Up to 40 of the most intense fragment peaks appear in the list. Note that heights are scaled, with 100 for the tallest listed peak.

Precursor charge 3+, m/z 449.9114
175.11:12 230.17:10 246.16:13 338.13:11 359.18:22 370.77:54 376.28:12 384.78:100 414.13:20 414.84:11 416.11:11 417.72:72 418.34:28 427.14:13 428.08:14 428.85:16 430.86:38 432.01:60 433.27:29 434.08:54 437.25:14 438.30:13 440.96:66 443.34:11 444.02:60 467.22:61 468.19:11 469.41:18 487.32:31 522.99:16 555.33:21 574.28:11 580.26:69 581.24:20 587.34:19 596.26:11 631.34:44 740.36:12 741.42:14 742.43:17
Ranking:
* [+229.1629]-SVASGHLYER (confidence 99%)
Mods: a TMT 6/10/11-plex tag on the N-terminus; Elemental formula: C56[13C]4H95N16[15N]O18; Calculated monoisotopic mass: 1346.7146 Da
Identified fragments: 175.11 y1, 359.18 y5++, 384.78 b6++, 416.11 b2, 444.02 parent-H2O+++, 467.22 y3, 468.19 y3 iso1, 487.32 b3, 522.99 b8++, 574.28 b4, 580.26 y4, 581.24 y4 iso1, 587.34 b9++, 631.34 b5

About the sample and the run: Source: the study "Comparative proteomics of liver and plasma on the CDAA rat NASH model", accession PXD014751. Sample from Rattus norvegicus. The sample: strain: Han Wistar (RjHan:WI); time: 12 weeks on diet; diet: CDAA and CSAA animals mixed in one TMT plex. Proteins were digested with trypsin. Note that the data were acquired on Orbitrap Fusion Lumos with CID fragmentation. Low-resolution MS/MS; allow 0.5 m/z on fragment masses.